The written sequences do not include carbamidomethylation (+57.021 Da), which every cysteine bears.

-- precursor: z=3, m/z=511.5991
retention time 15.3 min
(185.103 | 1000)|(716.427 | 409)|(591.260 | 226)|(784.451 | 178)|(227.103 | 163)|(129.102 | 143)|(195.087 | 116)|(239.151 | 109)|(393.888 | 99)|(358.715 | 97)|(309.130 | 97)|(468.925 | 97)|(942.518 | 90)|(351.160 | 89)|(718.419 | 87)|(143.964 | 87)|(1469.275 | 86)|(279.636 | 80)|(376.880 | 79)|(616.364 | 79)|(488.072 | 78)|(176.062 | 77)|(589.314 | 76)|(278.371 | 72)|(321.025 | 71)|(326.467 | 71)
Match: GHNPGQPEPLSGSKK
Reliability: 0.90
Formula: C65H105N21O22
Bond coverage: 4 of 14
Order not fixed by the main ion series: G1-H2, P4-Q6, P7-E8, P9-K15
Ion assignments: y1-H2O (129.10) | b2 (195.09) | b3 (309.13) | y7++ (358.72) | b6 (591.26) | y7 (716.43) | y9 (942.52)

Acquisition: Source species: Bacillus atrophaeus ATCC 9372. Sample conditions: strain: ATCC 9372; material: spores; extract: SDS-PAGE single band, trypsin digest. Digested with trypsin. The mass spectrometer was Q Exactive HF.